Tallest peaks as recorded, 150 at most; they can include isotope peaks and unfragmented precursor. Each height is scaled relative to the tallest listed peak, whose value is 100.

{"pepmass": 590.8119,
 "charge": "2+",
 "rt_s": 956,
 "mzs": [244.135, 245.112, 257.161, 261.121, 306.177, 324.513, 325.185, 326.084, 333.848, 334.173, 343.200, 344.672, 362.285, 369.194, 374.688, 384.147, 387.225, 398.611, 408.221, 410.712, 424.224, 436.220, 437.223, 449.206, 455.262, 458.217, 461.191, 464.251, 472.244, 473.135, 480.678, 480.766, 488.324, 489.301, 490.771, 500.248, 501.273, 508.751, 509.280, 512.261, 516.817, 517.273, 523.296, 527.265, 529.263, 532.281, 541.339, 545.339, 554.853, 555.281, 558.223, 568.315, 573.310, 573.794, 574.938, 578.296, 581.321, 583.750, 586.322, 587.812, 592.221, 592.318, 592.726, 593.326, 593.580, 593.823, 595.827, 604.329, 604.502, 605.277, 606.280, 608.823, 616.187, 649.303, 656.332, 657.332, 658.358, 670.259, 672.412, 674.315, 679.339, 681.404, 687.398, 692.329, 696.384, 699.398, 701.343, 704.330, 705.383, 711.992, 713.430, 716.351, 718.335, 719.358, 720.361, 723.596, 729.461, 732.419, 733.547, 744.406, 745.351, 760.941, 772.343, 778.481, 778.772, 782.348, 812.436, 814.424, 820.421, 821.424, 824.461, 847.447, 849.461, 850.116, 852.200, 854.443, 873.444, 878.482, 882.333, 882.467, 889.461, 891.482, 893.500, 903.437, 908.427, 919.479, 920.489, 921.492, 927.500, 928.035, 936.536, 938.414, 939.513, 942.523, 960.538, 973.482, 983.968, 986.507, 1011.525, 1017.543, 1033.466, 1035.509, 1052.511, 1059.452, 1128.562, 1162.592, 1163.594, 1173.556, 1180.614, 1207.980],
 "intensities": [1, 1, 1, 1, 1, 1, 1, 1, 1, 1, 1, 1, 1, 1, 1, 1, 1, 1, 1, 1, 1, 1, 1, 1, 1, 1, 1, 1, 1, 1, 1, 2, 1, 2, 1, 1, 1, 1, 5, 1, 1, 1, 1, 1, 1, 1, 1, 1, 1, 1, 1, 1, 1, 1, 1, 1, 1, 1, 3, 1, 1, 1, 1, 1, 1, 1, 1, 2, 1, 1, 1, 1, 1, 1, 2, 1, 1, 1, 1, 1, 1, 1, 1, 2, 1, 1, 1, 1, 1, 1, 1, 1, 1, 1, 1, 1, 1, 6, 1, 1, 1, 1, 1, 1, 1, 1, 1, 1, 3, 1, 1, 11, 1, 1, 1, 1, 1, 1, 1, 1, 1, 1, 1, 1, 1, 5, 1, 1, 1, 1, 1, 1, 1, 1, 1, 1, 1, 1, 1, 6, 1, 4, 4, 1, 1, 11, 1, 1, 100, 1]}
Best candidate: YGIDKDKVDK (99%)
Modifications: none; Molecular formula: C52H85N13O18; Mass error: -3.6 ppm; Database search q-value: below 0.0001; Protein: Src substrate cortactin (CTTN, Q14247); Taxon: Homo sapiens
Fragment annotation:
  245.112 y2-17
  306.177 a3
  334.173 b3
  343.200 y3-18
  410.712 b7(2+)
  424.224 y7(2+)
  449.206 b4
  480.766 y8(2+)
  489.301 y4
  508.751 b9-18(2+)
  509.280 y9(2+)
  586.322 y5-18
  604.329 y5
  674.315 b6-18
  692.329 b6
  732.419 y6
  820.421 b7
  821.424 b7 isotope
  847.447 y7
  919.479 b8
  920.489 b8 isotope
  921.492 b8 2nd isotope
  942.523 y8-18
  960.538 y8
  1017.543 y9
  1180.614 prec

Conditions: The origin of the sample is Homo sapiens. The sample: material: esophageal biopsy. The peptides result from digestion with trypsin. Spectrometer: timsTOF Pro 2.